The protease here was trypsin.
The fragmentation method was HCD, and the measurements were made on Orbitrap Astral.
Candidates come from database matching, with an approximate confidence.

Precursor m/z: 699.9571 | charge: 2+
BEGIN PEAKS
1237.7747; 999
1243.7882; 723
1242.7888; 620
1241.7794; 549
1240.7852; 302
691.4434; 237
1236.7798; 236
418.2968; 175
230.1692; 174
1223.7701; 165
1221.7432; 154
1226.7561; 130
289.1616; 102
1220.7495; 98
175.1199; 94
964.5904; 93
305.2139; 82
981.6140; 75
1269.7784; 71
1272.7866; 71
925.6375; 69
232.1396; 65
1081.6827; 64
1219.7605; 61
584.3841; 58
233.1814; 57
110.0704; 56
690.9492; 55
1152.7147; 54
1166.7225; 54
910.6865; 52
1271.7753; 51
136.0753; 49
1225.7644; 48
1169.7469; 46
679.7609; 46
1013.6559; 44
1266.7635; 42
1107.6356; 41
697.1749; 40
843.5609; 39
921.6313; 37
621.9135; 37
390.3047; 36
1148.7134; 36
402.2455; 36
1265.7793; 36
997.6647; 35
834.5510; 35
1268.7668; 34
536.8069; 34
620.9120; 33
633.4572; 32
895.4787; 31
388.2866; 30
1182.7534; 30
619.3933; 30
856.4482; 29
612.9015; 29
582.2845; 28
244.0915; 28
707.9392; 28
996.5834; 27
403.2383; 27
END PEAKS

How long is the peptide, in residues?
Its length is 7 residues.

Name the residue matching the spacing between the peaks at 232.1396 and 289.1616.
Peak-to-peak difference 57.0220; matches glycine (G), residue mass 57.0215.

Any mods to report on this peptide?
Yes, specifically a TMTpro tag on the N-terminus and a TMTpro tag on K3.

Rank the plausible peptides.
(tmtpro)-IFK(tmtpro)LGGR, 99%

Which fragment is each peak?
mz,ion
175.1199,y1
232.1396,y2
289.1616,y3
305.2139,whole tag
390.3047,a1
402.2455,y4
418.2968,b1
584.3841,b5++
612.9015,b6++
690.9492,precursor-H2O++
691.4434,precursor-NH3++
834.5510,y5
964.5904,y6-NH3
981.6140,y6
997.6647,b3

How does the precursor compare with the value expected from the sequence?
The calculated m/z equals 699.9575; accordingly, the error equals -0.5 ppm.

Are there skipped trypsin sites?
The missed-cleavage count is 1, with no cut after K3.

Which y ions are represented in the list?
y1, y2, y3, y4, y5 and y6.

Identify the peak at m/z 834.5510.
m/z 834.5510 is y5: the last 5 residues (KLGGR), charge 1+.